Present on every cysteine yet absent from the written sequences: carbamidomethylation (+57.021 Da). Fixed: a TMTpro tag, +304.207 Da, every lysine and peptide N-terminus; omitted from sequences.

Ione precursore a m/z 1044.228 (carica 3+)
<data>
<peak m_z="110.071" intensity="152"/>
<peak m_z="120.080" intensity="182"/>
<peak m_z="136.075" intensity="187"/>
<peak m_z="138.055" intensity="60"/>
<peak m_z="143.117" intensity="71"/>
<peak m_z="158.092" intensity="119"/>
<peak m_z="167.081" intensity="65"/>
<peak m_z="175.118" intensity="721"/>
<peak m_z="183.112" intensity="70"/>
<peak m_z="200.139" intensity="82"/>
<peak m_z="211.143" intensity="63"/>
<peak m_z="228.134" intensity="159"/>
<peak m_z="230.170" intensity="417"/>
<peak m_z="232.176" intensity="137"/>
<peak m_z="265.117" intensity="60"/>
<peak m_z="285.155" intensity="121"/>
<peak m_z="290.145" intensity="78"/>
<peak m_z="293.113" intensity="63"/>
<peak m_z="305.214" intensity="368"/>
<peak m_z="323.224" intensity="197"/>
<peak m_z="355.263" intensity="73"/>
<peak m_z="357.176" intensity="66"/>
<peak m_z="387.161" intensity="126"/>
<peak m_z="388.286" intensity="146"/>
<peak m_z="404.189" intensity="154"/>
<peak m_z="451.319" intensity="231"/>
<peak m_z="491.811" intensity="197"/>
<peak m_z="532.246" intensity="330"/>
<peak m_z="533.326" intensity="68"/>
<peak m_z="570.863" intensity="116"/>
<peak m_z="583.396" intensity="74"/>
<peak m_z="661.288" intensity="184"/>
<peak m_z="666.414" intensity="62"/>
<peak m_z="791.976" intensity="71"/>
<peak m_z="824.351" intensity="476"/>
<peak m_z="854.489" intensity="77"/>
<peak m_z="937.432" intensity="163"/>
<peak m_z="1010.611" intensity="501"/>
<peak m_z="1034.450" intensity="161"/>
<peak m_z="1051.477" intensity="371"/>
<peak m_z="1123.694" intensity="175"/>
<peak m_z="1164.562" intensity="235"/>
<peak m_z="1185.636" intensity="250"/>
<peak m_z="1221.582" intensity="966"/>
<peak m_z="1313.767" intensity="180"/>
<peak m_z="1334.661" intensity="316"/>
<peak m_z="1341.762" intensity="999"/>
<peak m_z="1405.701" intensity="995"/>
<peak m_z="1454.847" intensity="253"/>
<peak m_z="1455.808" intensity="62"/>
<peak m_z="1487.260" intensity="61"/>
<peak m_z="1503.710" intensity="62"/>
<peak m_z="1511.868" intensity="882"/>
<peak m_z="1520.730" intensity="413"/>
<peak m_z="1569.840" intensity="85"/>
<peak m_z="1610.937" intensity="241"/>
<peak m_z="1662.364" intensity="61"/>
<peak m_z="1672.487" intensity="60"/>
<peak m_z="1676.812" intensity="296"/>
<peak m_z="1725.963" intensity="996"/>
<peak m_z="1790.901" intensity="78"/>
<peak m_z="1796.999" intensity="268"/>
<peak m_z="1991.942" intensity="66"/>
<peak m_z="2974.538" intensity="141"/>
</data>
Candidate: KGSELW[+31.9898]LGVDALGLNIYEQNDR
Estimated confidence: highly likely
Other possibilities: nothing close
PTMs: dioxidation on W6 | Chemical formula: C126[13C]14H222N32[15N]4O44 | Calculated mass: 3129.6592 Da | Intensity explained: 78% | Backbone bonds with an ion: 18 of 21 | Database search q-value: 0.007 | Protein's organism: Mus musculus | Neutral mass: 3129.662 Da | Order taken from the database: K1-E4
Annotated peaks: 175.118 y1 | 290.145 y2 | 404.189 y3 | 532.246 y4 | 661.288 y5 | 824.351 y6 | 937.432 y7 | 1051.477 y8 | 1164.562 y9 | 1221.582 y10 | 1334.661 y11 | 1405.701 y12 | 1520.730 y13 | 1676.812 y15 | 1010.611 b4 | 1123.694 b5 | 1341.762 b6 | 1454.847 b7 | 1511.868 b8 | 1610.937 b9 | 1725.963 b10 | 1796.999 b11 | 158.092 y1-NH3 | 387.161 y3-NH3 | 1034.450 y8-NH3 | 1503.710 y13-NH3 | 1313.767 a6 | 200.139 int(LN-CO) | 228.134 int(LN) | 265.117 int(YE-CO) | 285.155 int(GLN) | 293.113 int(YE) | 357.176 int(DALG) | 136.075 imm. Y | 305.214 whole tag

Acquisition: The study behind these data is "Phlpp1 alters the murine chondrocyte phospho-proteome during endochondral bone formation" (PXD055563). The sample analysed here came from Mus musculus. Conditions of this sample: material: chondrocytes; extract: total protein (unenriched); fraction: 10. The peptides come from proteins digested with trypsin. Mass spectrometer used: Orbitrap Fusion Lumos.